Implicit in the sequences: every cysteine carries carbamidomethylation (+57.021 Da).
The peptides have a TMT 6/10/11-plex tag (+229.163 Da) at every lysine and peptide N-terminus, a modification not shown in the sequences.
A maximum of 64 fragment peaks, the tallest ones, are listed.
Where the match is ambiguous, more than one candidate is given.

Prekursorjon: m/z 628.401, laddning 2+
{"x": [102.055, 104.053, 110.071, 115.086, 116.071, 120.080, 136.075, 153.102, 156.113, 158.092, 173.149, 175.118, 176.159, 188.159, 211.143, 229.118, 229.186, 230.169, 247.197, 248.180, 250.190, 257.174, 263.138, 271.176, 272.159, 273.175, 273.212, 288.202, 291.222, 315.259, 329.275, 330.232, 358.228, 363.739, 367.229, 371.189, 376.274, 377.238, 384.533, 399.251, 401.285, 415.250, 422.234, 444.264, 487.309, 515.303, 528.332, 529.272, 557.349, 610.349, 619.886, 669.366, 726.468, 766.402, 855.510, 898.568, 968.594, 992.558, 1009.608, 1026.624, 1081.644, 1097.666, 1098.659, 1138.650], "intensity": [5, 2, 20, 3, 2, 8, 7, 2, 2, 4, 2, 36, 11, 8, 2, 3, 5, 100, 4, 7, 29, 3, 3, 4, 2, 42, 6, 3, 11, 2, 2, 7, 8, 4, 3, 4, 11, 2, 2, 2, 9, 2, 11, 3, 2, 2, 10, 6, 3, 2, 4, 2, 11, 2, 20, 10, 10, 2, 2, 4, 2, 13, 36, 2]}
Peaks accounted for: 102.06: Imm-E, 158.09: y1-NH3, 175.12: y1, 230.17: cleaved tag, 271.18: y2-NH3, 288.20: y2, 330.23: a1, 358.23: b1, 401.29: y3, 415.25: b2, 528.33: b3, 619.89: precursor-NH3²⁺, 726.47: b5, 855.51: b6, 898.57: y8, 968.59: b7
Best candidate: QGLVVELLR (prob. 99%)
Modified residues: only the fixed ones; Formula: C54[13C]4H103N14[15N]O15; Calculated monoisotopic mass: 1254.7863 Da; Matched intensity: 44%; Source protein: Vacuolar protein sorting-associated protein 51 homolog (NEMVEDRAFT_v1g123181, A7SLY1); Location: 404-412; Neutral mass: 1254.787 Da

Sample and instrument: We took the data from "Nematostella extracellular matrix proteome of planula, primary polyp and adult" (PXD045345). Taxonomy: Nematostella vectensis. The study defines the extracellular matrix proteome (matrisome) of the sea anemone Nematostella vectensis and how it changes across life stages. Decellularized mesoglea from planula larvae (3 dpf), primary polyps (10 dpf) and adults was analysed in biological triplicates by TMT9plex quantitative proteomics with high pH fractionation. The sample: material: decellularized mesoglea (extracellular matrix). Protein digestion was performed with trypsin. Data were collected on Q Exactive.